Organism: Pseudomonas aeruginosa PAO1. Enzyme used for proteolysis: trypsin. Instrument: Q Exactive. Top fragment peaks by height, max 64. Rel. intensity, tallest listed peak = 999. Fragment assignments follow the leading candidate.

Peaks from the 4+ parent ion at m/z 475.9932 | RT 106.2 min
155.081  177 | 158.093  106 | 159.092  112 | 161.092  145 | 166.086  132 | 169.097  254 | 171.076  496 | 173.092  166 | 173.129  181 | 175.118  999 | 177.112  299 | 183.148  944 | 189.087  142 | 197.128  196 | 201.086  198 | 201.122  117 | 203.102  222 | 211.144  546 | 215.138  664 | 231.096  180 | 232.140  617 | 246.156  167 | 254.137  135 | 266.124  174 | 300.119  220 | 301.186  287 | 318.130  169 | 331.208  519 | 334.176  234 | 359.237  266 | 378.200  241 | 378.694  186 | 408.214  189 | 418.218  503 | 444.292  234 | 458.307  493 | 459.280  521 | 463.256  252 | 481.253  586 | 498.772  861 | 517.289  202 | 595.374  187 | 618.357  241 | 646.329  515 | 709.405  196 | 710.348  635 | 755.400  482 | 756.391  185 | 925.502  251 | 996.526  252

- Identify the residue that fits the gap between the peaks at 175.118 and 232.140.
  Delta = 57.022; match: glycine (G) (residue mass 57.021).

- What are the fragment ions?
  [(158.093, "y1-NH3"), (173.092, "a2"), (175.118, "y1"), (201.086, "b2"), (232.140, "y2"), (331.208, "y3"), (408.214, "y14⁴⁺"), (444.292, "y4"), (481.253, "y8²⁺"), (709.405, "y6"), (710.348, "y12²⁺")]

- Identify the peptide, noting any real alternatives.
  EAAPLTELDHDQHLVGR (very high)